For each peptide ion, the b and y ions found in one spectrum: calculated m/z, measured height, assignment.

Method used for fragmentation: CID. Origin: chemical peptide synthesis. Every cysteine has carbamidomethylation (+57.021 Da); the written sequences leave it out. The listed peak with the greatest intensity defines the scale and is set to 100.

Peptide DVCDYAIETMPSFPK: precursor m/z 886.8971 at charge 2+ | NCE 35
375.13[1](b(3)) 391.23[3](y(3)) 478.27[2](y(4))
490.16[3](b(4)) 575.32[100](y(5)) 653.22[8](b(5))
706.36[36](y(6)) 724.26[18](b(6)) 779.85[12](y(13) 2+)
807.41[25](y(7)) 837.34[31](b(7)) 936.45[50](y(8))
966.39[18](b(8)) 1049.53[35](y(9)) 1067.44[30](b(9))
1120.57[22](y(10)) 1198.48[44](b(10)) 1283.63[5](y(11))
1295.53[2](b(11)) 1382.56[2](b(12)) 1398.66[5](y(12))
1529.63[28](b(13)) 1558.69[1](y(13))

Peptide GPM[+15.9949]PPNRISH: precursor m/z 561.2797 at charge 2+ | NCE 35
243.11[6](y(2)) 302.12[6](b(3)) 356.19[2](y(3))
399.17[2](b(4)) 410.72[23](y(7) 2+) 484.24[24](y(8) 2+)
512.29[3](y(4)) 532.77[5](y(9) 2+) 723.39[8](y(6))
766.37[3](b(7)) 820.44[100](y(7)) 879.45[11](b(8))
966.48[18](b(9)) 967.48[11](y(8))

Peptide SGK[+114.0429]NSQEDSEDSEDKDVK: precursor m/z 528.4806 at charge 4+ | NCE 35
245.16[2](y(4) 2+) 246.18[49](y(2)) 251.12[2](b(4) 2+)
294.64[6](b(5) 2+) 312.48[1](y(8) 3+) 358.67[14](b(6) 2+)
384.51[1](y(10) 3+) 387.20[8](b(3)) 410.71[8](y(7) 2+)
423.19[14](b(7) 2+) 465.86[4](y(12) 3+) 468.22[7](y(8) 2+)
480.70[13](b(8) 2+) 489.30[4](y(4)) 501.24[12](b(4))
508.55[20](y(13) 3+) 532.74[1](y(9) 2+) 537.56[3](y(14) 3+)
575.57[9](y(15) 3+) 576.26[19](y(10) 2+) 588.27[4](b(5))
588.74[6](b(10) 2+) 604.33[7](y(5)) 622.58[100](b(16) 3+)
633.77[48](y(11) 2+) 646.26[6](b(11) 2+) 655.60[4](b(17) 3+)
656.29[16](y(16) 3+) 675.29[4](y(17) 3+) 689.77[14](b(12) 2+)
698.29[67](y(12) 2+) 716.33[6](b(6)) 754.29[9](b(13) 2+)
762.32[7](y(13) 2+) 805.84[2](y(14) 2+) 811.81[2](b(14) 2+)
845.37[1](b(7)) 875.85[2](b(15) 2+)

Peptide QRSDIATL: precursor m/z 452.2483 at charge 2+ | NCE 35
132.10[6](y(1)) 233.15[41](y(2)) 304.19[9](y(3))
386.70[100](b(7) 2+) 600.31[19](b(5)) 671.35[62](b(6))
772.39[34](b(7))

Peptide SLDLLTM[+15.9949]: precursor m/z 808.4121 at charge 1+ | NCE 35
267.10[29](y(2)) 316.15[20](b(3)) 380.18[48](y(3))
429.23[17](b(4)) 493.27[13](y(4)) 542.32[100](b(5))
608.30[20](y(5)) 643.37[87](b(6)) 721.38[4](y(6))

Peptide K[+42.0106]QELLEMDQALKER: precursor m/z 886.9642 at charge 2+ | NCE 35
299.17[15](b(2)) 304.16[8](y(2)) 428.21[24](b(3))
430.24[1](y(7) 2+) 432.26[18](y(3)) 457.74[1](b(7) 2+)
495.76[3](y(8) 2+) 541.30[20](b(4)) 545.34[17](y(4))
579.28[2](b(9) 2+) 616.38[20](y(5)) 616.82[2](y(10) 2+)
654.38[9](b(5)) 671.34[2](b(11) 2+) 673.36[2](y(11) 2+)
735.39[4](b(12) 2+) 737.88[26](y(12) 2+) 744.44[78](y(6))
783.42[14](b(6)) 799.91[3](b(13) 2+) 801.91[8](y(13) 2+)
859.46[39](y(7)) 914.47[7](b(7)) 990.50[65](y(8))
1029.49[29](b(8)) 1119.55[100](y(9)) 1157.55[6](b(9))
1228.59[10](b(10)) 1232.63[75](y(10)) 1341.67[7](b(11))
1345.71[36](y(11)) 1469.77[2](b(12)) 1474.76[38](y(12))
1598.81[10](b(13)) 1602.82[1](y(13))

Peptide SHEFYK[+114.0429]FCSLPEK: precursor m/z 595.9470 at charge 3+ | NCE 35
225.10[27](b(2)) 251.11[2](b(4) 2+) 276.16[7](y(2))
332.64[2](b(5) 2+) 354.14[20](b(3)) 367.18[11](y(6) 2+)
373.21[95](y(3)) 440.72[31](y(7) 2+) 453.71[62](b(6) 2+)
486.29[20](y(4)) 501.21[28](b(4)) 527.24[31](b(7) 2+)
561.78[34](y(8) 2+) 573.32[77](y(5)) 607.26[18](b(8) 2+)
643.32[17](y(9) 2+) 650.77[9](b(9) 2+) 664.27[76](b(5))
707.32[59](b(10) 2+) 716.85[28](y(10) 2+) 733.35[100](y(6))
755.84[6](b(11) 2+) 781.37[30](y(11) 2+) 820.36[18](b(12) 2+)
849.90[7](y(12) 2+) 880.42[96](y(7)) 906.41[23](b(6))
1053.48[5](b(7)) 1122.56[2](y(8)) 1213.51[1](b(8))
1413.63[2](b(10))

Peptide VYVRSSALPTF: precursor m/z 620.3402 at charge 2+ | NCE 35
263.14[1](b(2)) 267.13[2](y(2)) 346.69[1](b(6) 2+)
364.19[51](y(3)) 477.27[7](y(4)) 487.28[5](b(9) 2+)
489.27[2](y(9) 2+) 518.31[3](b(4)) 537.80[11](b(10) 2+)
605.34[2](b(5)) 692.37[2](b(6)) 722.37[2](y(7))
763.41[9](b(7)) 876.49[100](b(8)) 878.47[4](y(8))
977.54[4](y(9)) 1074.59[2](b(10))

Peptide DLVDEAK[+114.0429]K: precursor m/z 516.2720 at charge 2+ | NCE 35
229.12[49](b(2)) 328.19[22](b(3)) 389.25[8](y(2))
402.22[41](y(6) 2+) 443.21[8](b(4)) 458.76[26](y(7) 2+)
460.29[22](y(3)) 572.26[6](b(5)) 589.33[21](y(4))
643.29[4](b(6)) 704.36[100](y(5)) 803.43[58](y(6))
885.43[10](b(7))